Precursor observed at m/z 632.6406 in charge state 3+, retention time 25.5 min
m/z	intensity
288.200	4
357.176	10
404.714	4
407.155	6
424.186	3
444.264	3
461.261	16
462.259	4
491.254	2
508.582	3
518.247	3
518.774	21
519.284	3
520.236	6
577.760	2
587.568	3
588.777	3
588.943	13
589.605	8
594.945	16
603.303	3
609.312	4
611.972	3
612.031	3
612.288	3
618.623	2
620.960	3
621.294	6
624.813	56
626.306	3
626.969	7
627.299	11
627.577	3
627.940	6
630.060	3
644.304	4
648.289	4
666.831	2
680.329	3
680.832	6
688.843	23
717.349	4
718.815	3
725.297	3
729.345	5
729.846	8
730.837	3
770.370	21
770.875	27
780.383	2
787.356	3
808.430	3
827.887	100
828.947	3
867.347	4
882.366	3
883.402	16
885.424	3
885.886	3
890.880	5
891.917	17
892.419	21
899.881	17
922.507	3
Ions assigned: 357.176 b3; 404.714 y6 2+; 407.155 internal QDY; 461.261 y7 2+; 518.774 y8 2+; 520.236 b4; 594.945 y14 3+; 624.813 y10 2+; 626.969 parent-NH3 3+; 627.299 parent-NH3 3+ 13C; 680.329 y11-NH3 2+; 688.843 y11 2+; 770.370 y12 2+; 770.875 y12 2+ 13C; 808.430 y6; 827.887 y13 2+; 883.402 y14-NH3 2+; 891.917 y14 2+; 892.419 y14 2+ 13C
Candidate: IQDYQPDDLPWHGRR
Match probability: 99%
Calculated monoisotopic mass: 1894.9074 Da | Share of listed intensity explained: 68% | Backbone bonds with an ion: 8 of 14 | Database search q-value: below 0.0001 | Observed mass: 1894.900 Da

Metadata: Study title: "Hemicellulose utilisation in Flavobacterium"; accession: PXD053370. The sample originates from Flavobacterium sp. F52. Experimental condition: strain: DSM2064 (UW101); material: whole cells; medium: minimal A medium with xyloglucan. Protease: trypsin. Which instrument? Orbitrap Fusion.